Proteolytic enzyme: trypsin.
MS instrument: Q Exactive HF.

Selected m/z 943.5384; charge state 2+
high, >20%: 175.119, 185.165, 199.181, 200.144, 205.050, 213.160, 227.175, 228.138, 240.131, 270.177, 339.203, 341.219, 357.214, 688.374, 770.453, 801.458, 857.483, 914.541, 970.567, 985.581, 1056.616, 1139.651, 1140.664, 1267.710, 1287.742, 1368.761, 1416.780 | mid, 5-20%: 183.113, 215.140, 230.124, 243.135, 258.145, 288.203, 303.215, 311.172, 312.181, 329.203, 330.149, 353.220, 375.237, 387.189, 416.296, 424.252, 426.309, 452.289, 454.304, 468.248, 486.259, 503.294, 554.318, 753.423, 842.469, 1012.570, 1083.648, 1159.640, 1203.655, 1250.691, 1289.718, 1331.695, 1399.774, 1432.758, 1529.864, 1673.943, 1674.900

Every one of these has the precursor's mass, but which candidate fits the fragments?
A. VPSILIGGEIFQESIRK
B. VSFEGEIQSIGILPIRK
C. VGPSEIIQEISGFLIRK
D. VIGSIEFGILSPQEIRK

D = VIGSIEFGILSPQEIRK.

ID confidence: fairly confident
Ion assignments:
a2 185.165
b2 213.160
internal-IGS 258.145
b3 270.177
y2 303.215
b4-H2O 339.203
b4 357.214
internal-GSIE 387.189
y3 416.296
b5-H2O 452.289
internal-PQEI 468.248
y6-NH3 753.423
y6 770.453
y7 857.483
y8 970.567
y9 1083.648
y10 1140.664
y11 1287.742
y12-NH3 1399.774
y12 1416.780
y13 1529.864
y15 1673.943